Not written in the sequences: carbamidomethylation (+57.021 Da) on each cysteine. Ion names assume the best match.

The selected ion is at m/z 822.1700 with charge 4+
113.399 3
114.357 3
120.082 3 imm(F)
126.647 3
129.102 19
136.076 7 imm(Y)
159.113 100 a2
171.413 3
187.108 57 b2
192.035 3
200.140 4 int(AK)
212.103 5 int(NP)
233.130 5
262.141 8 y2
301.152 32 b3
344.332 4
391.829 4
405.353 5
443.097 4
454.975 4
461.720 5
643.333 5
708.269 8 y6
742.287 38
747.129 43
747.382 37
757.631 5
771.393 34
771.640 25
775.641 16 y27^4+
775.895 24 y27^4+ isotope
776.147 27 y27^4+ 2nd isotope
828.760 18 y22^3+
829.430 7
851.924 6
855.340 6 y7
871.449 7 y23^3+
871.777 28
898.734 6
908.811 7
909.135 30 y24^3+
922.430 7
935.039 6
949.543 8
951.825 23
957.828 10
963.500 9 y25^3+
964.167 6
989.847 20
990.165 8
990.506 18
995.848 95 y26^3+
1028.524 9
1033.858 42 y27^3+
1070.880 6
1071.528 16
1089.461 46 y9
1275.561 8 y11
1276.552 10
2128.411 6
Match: SVNPYLQGQRLDNVVAKKSVPHFSDEDKD (0.90)
Calculated monoisotopic mass: 3284.6426 Da
Mass error: +2.5 ppm
Taxon: Homo sapiens
Measured neutral mass: 3284.651 Da

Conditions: This sample is of Homo sapiens origin. Fragmentation type: HCD.